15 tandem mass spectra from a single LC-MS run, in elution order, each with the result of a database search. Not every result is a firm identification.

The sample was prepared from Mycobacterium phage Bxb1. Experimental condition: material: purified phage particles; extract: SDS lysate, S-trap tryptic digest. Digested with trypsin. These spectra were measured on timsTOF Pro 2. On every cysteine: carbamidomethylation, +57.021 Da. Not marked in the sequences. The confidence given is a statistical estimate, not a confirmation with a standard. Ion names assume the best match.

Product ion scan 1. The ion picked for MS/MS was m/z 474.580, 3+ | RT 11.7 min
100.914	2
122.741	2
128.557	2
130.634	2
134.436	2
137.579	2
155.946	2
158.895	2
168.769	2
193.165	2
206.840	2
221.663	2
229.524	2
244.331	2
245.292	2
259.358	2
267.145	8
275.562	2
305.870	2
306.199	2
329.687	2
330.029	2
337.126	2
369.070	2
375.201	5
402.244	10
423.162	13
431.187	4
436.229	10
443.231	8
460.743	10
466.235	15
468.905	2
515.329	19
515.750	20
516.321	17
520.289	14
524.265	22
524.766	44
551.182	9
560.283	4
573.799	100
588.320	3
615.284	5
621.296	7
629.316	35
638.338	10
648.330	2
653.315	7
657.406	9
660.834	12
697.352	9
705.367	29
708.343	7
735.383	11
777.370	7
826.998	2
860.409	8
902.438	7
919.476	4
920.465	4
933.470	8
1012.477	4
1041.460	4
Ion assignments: 375.201 (b3), 468.905 (parent-NH3+++), 515.750 (y10-NH3++), 524.265 (y10++), 560.283 (b5), 573.799 (y11++), 629.316 (y12-NH3++), 902.438 (y9-NH3)
Sequence: FQVQGQSGTSARR
Reliability: 55%

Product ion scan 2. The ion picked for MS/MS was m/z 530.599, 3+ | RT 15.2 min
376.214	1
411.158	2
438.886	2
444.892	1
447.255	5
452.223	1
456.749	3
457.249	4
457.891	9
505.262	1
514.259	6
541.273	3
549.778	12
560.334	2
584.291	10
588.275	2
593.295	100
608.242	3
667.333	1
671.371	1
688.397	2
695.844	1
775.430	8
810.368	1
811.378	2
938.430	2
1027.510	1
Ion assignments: none made
Sequence: unidentified

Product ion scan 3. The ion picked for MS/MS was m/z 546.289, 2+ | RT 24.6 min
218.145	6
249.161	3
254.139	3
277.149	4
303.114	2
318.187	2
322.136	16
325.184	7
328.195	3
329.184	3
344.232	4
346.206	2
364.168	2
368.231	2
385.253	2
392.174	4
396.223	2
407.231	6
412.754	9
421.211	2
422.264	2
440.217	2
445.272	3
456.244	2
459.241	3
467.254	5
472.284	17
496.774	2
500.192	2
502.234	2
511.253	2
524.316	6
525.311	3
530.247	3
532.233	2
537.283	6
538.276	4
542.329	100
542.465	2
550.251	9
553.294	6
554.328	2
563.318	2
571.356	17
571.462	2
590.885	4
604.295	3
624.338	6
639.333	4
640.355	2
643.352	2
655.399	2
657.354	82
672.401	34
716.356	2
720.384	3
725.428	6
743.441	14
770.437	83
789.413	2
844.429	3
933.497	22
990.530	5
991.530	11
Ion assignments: none made
Sequence: not identified

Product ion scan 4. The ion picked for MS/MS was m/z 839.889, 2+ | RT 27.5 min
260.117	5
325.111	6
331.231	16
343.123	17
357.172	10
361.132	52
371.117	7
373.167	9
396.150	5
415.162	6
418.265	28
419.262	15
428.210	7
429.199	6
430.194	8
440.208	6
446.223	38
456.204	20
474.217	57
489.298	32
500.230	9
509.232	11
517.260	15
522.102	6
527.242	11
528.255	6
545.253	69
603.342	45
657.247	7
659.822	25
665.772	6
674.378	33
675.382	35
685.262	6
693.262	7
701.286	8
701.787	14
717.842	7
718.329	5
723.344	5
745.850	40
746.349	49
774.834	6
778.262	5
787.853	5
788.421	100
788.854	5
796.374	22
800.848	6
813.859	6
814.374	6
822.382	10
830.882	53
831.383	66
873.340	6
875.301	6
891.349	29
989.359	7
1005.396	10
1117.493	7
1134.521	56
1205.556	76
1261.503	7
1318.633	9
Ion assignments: 418.265 (y4), 701.286 (b13-H2O++), 701.787 (b13-NH3++), 718.329 (b7-NH3), 830.882 (parent-H2O++), 831.383 (parent-NH3++), 1261.503 (b11)
Sequence: NKGNGYTM(ox)EYSASLK
Reliability: 25%

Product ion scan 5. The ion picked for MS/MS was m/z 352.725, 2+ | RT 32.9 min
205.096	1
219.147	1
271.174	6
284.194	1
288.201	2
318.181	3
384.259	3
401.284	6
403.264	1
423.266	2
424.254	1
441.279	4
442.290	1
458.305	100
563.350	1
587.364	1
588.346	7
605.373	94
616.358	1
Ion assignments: none made
Sequence: unknown

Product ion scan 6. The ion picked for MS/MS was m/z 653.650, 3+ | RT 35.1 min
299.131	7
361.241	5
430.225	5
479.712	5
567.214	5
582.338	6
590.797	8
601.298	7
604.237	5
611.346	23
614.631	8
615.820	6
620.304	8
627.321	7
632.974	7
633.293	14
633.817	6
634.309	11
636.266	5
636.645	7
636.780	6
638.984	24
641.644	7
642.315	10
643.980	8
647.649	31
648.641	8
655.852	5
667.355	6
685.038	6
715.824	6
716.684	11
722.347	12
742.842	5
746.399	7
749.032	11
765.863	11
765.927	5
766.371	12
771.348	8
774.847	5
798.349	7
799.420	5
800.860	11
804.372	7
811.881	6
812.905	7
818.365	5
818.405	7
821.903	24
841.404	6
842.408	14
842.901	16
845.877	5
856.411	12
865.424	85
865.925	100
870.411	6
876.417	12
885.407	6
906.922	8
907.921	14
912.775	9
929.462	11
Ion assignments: none made
Sequence: unknown

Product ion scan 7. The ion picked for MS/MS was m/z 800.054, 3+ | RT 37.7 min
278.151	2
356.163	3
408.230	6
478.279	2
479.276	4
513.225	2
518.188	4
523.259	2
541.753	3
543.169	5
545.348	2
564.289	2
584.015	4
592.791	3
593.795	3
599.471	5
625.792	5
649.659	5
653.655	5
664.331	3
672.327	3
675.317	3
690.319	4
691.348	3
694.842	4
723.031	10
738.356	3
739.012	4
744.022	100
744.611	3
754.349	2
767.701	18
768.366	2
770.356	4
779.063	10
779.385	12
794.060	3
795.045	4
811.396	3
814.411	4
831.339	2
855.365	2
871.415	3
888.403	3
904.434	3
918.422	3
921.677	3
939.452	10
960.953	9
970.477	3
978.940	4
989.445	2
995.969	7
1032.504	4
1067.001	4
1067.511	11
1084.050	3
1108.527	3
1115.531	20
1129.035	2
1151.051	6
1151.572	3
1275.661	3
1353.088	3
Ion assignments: 278.151 (y2), 408.230 (b5), 478.279 (y4), 523.259 (b6), 625.792 (b13++), 744.022 (y20+++), 767.701 (y21+++), 779.385 (y6), 794.060 (parent-H2O+++), 814.411 (y14++), 960.953 (b18++), 995.969 (y17++), 1067.001 (y19++), 1115.531 (y20++), 1151.051 (y21++)
Sequence: PAPAADM(ox)TTLAGHQQLWDTVMK
Reliability: 90%

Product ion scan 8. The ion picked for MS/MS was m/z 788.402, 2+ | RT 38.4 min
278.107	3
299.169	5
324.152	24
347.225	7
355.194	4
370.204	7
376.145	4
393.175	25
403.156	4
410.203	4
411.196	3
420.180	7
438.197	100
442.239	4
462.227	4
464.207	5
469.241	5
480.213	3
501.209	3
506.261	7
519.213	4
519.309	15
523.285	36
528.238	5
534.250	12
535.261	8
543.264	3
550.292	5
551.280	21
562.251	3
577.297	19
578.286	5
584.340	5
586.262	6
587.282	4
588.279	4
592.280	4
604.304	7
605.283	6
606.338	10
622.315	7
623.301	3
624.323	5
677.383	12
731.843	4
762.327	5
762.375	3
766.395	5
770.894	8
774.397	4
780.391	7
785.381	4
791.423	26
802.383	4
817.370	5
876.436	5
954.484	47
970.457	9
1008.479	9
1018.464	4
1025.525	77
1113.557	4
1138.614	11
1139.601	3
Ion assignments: none made
Sequence: no reliable match

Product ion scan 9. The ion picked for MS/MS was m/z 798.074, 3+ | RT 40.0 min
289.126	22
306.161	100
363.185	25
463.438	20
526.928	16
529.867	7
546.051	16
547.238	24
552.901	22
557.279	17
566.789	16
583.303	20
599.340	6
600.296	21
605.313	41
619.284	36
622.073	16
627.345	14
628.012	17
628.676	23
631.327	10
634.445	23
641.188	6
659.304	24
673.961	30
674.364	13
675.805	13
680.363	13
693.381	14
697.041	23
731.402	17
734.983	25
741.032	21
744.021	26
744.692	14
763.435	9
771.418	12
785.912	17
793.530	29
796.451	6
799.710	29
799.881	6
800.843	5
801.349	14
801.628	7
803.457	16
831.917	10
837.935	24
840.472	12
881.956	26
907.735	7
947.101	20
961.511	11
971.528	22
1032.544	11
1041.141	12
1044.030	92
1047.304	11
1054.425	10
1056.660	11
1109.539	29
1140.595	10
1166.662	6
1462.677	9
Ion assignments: 306.161 (y2), 619.284 (b10++), 631.327 (y5), 831.917 (b15++), 840.472 (y15++), 971.528 (y9), 1044.030 (b19++), 1109.539 (b20++)
Sequence: AYYDAERRPDAIGLAVPLDMR
Reliability: 90%

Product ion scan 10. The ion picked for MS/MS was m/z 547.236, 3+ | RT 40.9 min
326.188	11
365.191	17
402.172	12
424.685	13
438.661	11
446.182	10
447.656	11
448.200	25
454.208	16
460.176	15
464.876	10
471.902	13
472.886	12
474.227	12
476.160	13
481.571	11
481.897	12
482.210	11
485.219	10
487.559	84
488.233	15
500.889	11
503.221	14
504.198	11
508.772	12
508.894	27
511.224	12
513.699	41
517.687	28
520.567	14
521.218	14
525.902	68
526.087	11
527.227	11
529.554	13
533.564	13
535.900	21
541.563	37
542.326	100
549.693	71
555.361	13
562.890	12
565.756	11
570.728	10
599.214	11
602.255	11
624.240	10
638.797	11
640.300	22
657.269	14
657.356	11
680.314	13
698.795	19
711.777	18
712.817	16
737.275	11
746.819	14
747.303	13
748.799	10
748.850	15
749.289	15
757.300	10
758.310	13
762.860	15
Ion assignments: none made
Sequence: none found

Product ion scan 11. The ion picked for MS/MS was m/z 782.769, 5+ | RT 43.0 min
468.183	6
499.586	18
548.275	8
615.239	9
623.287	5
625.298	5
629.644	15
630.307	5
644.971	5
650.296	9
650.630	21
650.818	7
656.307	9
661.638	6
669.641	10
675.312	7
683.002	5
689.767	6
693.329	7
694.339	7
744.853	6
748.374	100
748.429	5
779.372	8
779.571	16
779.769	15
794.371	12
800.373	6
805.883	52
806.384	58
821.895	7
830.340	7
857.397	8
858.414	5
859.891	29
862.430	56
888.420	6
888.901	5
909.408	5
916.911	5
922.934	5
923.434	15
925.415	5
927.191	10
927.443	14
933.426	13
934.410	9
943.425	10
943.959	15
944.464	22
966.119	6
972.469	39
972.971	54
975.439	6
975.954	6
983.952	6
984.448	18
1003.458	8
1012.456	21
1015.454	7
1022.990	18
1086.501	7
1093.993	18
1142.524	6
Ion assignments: 468.183 (internal DHSQ), 629.644 (y16+++), 656.307 (b18+++), 675.312 (b19+++), 694.339 (y6), 748.374 (y13++), 779.372 (parent-NH3^5), 779.571 (parent-NH3^5 13C), 779.769 (parent-NH3^5 13C2), 794.371 (b15++), 805.883 (y14++), 806.384 (y14++ 13C), 830.340 (b8), 857.397 (y7), 859.891 (b16++), 862.430 (y15++), 923.434 (y24+++), 925.415 (b9-H2O), 933.426 (b17++), 943.425 (b9), 943.959 (y16++), 944.464 (y16++ 13C), 966.119 (y25+++), 972.469 (y17++), 972.971 (y17++ 13C), 975.439 (b18-NH3++), 983.952 (b18++), 1003.458 (b19-H2O++), 1012.456 (b19++), 1022.990 (y18++), 1093.993 (b20++), 1142.524 (b11)
Sequence: GFSADHSQIAQTKDTMFTGYLDPVQAKDYFAEAEK
Reliability: 90%

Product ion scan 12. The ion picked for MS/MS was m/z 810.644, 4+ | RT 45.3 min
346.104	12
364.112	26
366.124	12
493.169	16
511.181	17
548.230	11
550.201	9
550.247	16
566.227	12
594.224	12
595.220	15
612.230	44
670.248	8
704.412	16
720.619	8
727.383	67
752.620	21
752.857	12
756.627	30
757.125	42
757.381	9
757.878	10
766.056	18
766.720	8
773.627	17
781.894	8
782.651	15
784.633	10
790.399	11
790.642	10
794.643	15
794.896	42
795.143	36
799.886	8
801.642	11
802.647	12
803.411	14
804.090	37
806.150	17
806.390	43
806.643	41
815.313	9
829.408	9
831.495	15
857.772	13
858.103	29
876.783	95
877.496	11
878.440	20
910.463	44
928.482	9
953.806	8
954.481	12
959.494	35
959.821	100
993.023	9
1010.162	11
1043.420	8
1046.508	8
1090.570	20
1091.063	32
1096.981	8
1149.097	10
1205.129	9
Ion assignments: 346.104 (b3-H2O), 364.112 (b3), 493.169 (b4-H2O), 511.181 (b4), 548.230 (b5-CH4SO), 594.224 (b5-H2O), 612.230 (b5), 727.383 (y19+++), 756.627 (y26++++), 794.643 (parent-CH4SO++++), 794.896 (parent-CH4SO++++ 13C), 795.143 (parent-CH4SO++++ 13C2), 803.411 (y21+++), 806.150 (parent-H2O++++), 806.390 (parent-NH3++++), 806.643 (parent-NH3++++ 13C), 831.495 (y7), 857.772 (y22+++), 858.103 (y22+++ 13C), 876.783 (y23+++), 910.463 (y24+++), 928.482 (y16++), 959.494 (y25+++), 959.821 (y25+++ 13C), 1090.570 (y19++), 1091.063 (y19++ 13C)
Sequence: DTM(ox)FTGYLDPVQAKDYFAEAEKTSIVQR
Reliability: 90%

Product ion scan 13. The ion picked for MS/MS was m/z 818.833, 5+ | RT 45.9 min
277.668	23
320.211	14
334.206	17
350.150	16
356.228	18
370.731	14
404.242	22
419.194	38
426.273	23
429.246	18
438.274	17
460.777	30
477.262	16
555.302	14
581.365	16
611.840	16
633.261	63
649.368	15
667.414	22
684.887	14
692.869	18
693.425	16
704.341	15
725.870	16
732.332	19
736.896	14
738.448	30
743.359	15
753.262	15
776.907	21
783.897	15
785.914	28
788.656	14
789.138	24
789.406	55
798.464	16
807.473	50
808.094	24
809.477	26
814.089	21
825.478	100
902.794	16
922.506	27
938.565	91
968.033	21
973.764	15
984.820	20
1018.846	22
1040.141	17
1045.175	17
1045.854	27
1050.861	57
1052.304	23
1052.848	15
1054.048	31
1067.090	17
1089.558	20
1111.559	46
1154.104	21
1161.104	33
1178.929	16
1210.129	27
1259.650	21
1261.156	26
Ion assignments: none made
Sequence: no reliable match

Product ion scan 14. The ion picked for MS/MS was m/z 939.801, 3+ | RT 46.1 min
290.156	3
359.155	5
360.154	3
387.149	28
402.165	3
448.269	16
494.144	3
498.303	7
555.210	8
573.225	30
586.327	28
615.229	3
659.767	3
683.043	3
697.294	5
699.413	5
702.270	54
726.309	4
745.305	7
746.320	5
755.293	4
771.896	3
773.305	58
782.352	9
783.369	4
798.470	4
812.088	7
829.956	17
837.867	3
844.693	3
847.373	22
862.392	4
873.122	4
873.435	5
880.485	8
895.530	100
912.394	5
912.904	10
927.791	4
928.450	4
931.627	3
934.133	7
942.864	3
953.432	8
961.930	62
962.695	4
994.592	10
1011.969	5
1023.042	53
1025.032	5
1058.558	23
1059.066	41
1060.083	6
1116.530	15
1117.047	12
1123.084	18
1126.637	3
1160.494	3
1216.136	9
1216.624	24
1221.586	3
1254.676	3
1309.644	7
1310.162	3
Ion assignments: 359.155 (a4), 360.154 (internal EMV), 387.149 (b4), 448.269 (y8++), 555.210 (b5-H2O), 573.225 (b5), 586.327 (y5), 697.294 (b13++), 699.413 (y6), 702.270 (b6), 755.293 (b7-H2O), 773.305 (b7), 782.352 (b15++), 798.470 (y7), 829.956 (y15++), 837.867 (b16-H2O++), 880.485 (y16++), 895.530 (y8), 912.394 (b17++), 934.133 (parent-NH3+++), 961.930 (b18++), 994.592 (y9), 1023.042 (y19++), 1058.558 (y20++), 1059.066 (y20++ 13C), 1116.530 (b21++), 1123.084 (y21++), 1216.136 (y22++), 1221.586 (b23++), 1254.676 (y11)
Sequence: AEGEWEAPTSTPHGLEMVPVIPISNR
Reliability: 99%

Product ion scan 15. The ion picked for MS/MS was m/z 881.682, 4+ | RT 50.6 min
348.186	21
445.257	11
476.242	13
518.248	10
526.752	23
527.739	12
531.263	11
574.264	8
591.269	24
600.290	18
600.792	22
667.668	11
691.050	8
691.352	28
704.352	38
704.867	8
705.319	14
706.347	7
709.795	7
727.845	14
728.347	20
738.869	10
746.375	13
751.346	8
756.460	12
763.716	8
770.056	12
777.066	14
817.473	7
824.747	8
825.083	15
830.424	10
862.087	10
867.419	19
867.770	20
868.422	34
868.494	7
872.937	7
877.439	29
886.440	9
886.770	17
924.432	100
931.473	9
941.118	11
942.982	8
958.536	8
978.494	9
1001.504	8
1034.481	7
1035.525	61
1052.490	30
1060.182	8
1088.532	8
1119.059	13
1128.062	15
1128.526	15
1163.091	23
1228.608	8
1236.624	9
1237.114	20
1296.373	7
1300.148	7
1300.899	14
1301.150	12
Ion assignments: 348.186 (y3), 476.242 (y4), 518.248 (y9-NH3++), 526.752 (y9++), 591.269 (y5), 600.290 (y10++), 600.792 (y10++ 13C), 704.352 (y6), 727.845 (y13++), 728.347 (y13++ 13C), 738.869 (b15++), 756.460 (b8), 824.747 (b25+++), 825.083 (b25+++ 13C), 867.419 (y7), 877.439 (parent-NH3++++), 886.440 (b27+++), 886.770 (b27+++ 13C), 924.432 (y8), 942.982 (b19++), 958.536 (b10), 978.494 (b29+++), 1034.481 (y9-H2O), 1035.525 (b21++), 1052.490 (y9), 1088.532 (b32+++), 1119.059 (b23-NH3++), 1163.091 (b24++), 1236.624 (b25++)
Sequence: TKVATAIAMAFDNAALHGTNAPSAFQGYLDQSNK
Reliability: 90%